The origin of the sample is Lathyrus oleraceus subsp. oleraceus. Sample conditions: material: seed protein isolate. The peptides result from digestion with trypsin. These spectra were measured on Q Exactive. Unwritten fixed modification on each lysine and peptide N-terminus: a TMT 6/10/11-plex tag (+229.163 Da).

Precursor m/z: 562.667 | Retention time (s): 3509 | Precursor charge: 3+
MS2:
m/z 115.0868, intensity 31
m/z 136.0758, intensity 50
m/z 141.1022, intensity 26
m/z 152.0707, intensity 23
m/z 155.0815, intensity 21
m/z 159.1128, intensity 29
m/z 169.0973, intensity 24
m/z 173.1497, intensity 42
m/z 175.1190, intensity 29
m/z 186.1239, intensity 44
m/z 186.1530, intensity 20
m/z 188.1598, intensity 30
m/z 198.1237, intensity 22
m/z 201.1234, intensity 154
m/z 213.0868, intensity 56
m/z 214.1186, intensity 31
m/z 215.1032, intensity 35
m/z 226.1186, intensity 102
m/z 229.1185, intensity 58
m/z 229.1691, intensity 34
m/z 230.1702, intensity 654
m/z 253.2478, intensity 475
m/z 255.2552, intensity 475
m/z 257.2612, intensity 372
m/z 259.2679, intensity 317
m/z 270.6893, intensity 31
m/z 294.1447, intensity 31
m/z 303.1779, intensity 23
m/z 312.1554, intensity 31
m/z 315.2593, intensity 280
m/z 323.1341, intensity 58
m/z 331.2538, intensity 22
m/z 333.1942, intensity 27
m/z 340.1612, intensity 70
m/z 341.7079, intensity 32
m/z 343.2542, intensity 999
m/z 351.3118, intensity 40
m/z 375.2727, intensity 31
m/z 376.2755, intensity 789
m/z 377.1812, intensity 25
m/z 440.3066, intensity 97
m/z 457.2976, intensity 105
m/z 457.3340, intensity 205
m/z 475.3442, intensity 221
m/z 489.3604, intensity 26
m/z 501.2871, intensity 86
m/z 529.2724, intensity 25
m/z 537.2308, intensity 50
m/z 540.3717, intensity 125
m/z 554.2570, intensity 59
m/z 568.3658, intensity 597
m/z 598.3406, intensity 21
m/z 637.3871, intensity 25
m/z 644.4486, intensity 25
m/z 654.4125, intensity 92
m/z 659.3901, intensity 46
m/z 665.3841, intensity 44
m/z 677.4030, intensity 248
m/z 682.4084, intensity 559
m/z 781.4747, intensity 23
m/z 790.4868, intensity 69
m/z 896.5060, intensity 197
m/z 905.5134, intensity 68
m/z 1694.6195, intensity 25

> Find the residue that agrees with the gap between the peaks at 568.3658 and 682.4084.
Delta = 114.0426; match: asparagine (N) (residue mass 114.0429).

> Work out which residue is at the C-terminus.
Lysine (K)

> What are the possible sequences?
LPQNVDLDSVK (prob. 99%)

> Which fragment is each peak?
m/z 376.28: y1
m/z 475.34: y2
m/z 677.40: y4
m/z 790.49: y5
m/z 905.51: y6
m/z 343.25: b1
m/z 440.31: b2
m/z 568.37: b3
m/z 682.41: b4
m/z 781.47: b5
m/z 896.51: b6
m/z 457.33: y2-H2O
m/z 659.39: y4-H2O
m/z 665.38: b4-NH3
m/z 315.26: a1
m/z 540.37: a3
m/z 654.41: a4
m/z 186.12: int(NV-CO)
m/z 198.12: int(PQ-CO)
m/z 201.12: int(DL-CO)
m/z 214.12: int(NV)
m/z 215.10: int(VD)
m/z 226.12: int(PQ)
m/z 229.12: int(DL)
m/z 340.16: int(PQN)
m/z 554.26: int(PQNVD)
m/z 230.17: whole tag